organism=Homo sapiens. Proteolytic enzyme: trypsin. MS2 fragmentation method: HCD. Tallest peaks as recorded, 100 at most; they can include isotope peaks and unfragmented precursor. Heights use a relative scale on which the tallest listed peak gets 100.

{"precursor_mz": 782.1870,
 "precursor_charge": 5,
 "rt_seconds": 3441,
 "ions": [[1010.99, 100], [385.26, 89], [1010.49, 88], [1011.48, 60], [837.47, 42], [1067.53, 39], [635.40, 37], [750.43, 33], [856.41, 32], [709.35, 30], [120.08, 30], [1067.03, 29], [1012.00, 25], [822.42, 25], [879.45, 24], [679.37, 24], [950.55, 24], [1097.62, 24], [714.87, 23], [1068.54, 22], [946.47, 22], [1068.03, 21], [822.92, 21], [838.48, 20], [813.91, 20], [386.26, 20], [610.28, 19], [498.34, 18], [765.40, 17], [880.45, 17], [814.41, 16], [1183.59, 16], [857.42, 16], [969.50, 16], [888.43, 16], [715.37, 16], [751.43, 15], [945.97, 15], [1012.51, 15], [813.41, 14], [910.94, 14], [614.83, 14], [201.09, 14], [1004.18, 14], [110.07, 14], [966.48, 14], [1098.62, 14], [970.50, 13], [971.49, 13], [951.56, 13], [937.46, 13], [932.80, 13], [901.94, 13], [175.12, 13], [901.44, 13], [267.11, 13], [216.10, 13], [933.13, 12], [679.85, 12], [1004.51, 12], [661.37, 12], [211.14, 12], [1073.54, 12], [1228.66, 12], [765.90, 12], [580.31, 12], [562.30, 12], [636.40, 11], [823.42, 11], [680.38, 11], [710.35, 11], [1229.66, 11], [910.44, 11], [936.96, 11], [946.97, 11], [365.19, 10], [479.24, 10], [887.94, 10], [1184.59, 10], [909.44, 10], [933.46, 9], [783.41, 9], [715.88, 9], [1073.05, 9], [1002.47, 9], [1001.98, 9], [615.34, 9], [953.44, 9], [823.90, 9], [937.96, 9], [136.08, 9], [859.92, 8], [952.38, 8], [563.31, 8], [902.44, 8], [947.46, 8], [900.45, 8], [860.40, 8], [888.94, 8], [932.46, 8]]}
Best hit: NLHNMVFIVDPAHETTAELMNTAEMFLSN(deam)HIPLR (confident, 99%)
PTMs: deamidation on N29
Chemical formula: C172H268N46O52S3
Calculated mass: 3905.8903 Da
Precursor mass error: +2.1 ppm
Share of listed intensity explained: 74%
Source protein: UDP-glucose:glycoprotein glucosyltransferase 1 (UGGT1, Q9NYU2)
Residues: 495-528
Protein's organism: Homo sapiens
Peak assignments: 1010.99 is b18++ isotope; 385.26 is y3; 1010.49 is b18++; 1011.48 is b18++ 2nd isotope; 1067.53 is b19++ isotope; 635.40 is y5; 750.43 is y6; 856.41 is b7; 709.35 is b6; 120.08 is imm. F; 1067.03 is b19++; 822.42 is y14++; 950.55 is y8; 1097.62 is y9; 714.87 is y12++; 946.47 is b17++ isotope; 1068.03 is b19++ 2nd isotope; 822.92 is y14++ isotope; 813.91 is y14-NH3++; 386.26 is y3 isotope; 610.28 is b5; 498.34 is y4; 765.40 is y13++; 814.41 is y14-NH3++ isotope; 1183.59 is b10; 857.42 is b7 isotope; 969.50 is b8; 715.37 is y12++ isotope; 751.43 is y6 isotope; 945.97 is b17++; 813.41 is y14-H2O++; 910.94 is b16++ isotope; 614.83 is y10++; 201.09 is int. AE; 110.07 is imm. H; 1098.62 is y9 isotope; 970.50 is b8 isotope; 971.49 is b8 2nd isotope; 951.56 is y8 isotope; 937.46 is b17-H2O++ isotope; 901.94 is b16-H2O++ isotope; 175.12 is y1; 901.44 is b16-H2O++; 267.11 is int. HE; 216.10 is int. NT; 211.14 is int. IP; 1228.66 is y10; 765.90 is y13++ isotope; 636.40 is y5 isotope; 823.42 is y14++ 2nd isotope; 710.35 is b6 isotope; 1229.66 is y10 isotope; 910.44 is b16++; 936.96 is b17-H2O++; 946.97 is b17++ 2nd isotope; 365.19 is b3; 479.24 is b4; 887.94 is y15++; 1184.59 is b10 isotope; 715.88 is y12++ 2nd isotope; 1001.98 is b18-NH3++; 615.34 is y10++ isotope; 937.96 is b17-H2O++ 2nd isotope; 859.92 is b15++; 902.44 is b16-H2O++ 2nd isotope